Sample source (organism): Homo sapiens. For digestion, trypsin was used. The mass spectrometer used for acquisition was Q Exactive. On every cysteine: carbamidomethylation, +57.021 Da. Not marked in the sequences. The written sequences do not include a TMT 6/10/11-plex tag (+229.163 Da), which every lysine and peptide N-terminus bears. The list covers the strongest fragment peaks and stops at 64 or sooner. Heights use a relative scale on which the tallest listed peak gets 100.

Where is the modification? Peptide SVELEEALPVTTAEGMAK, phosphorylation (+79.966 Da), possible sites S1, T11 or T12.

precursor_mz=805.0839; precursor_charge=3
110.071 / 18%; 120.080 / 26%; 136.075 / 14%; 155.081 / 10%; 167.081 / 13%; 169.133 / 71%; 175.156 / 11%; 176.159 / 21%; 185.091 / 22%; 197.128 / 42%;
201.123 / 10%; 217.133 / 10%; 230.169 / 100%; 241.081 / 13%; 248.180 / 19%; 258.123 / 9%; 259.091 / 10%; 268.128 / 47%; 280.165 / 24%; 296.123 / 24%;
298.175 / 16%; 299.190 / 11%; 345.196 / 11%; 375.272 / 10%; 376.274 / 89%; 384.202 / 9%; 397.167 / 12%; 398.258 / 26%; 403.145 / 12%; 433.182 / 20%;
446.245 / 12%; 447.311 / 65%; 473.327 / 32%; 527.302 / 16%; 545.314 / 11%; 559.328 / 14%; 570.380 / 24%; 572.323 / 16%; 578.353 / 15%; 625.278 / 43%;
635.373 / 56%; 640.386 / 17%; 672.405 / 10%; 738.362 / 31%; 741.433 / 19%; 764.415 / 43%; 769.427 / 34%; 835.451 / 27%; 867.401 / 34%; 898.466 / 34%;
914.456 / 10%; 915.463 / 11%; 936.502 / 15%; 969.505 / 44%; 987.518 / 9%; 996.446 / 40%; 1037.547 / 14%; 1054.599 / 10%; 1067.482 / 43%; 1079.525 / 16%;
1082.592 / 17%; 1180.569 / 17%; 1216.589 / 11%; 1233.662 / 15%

Result: site S1, S[Phospho]VELEEALPVTTAEGMAK. What is seen for b3 at 625.278, b6 at 996.446 and b7 at 1067.482 fits S1 and does not fit T11. The observation of b3 at 625.278, b6 at 996.446 and b7 at 1067.482 is consistent with S1 and inconsistent with T12.

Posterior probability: 99%
Interpreted peaks:
230.169 intact tag
376.274 y1
169.133 internal-PV-CO
447.311 y2
635.373 y4
969.505 b7-H3PO4
764.415 y5
625.278 b3
1067.482 b7
197.128 internal-PV
996.446 b6
898.466 b6-H3PO4
867.401 b5
769.427 b5-H3PO4
738.362 b4
835.451 y6
398.258 b2-H3PO4
280.165 internal-PVT-H2O
1180.569 b8
640.386 b4-H3PO4
1082.592 b8-H3PO4
527.302 b3-H3PO4
298.175 internal-PVT
1233.662 y10
936.502 y7
578.353 y3
1037.547 y8
241.081 internal-EE-H2O
397.167 b1
259.091 internal-EE
201.123 internal-VT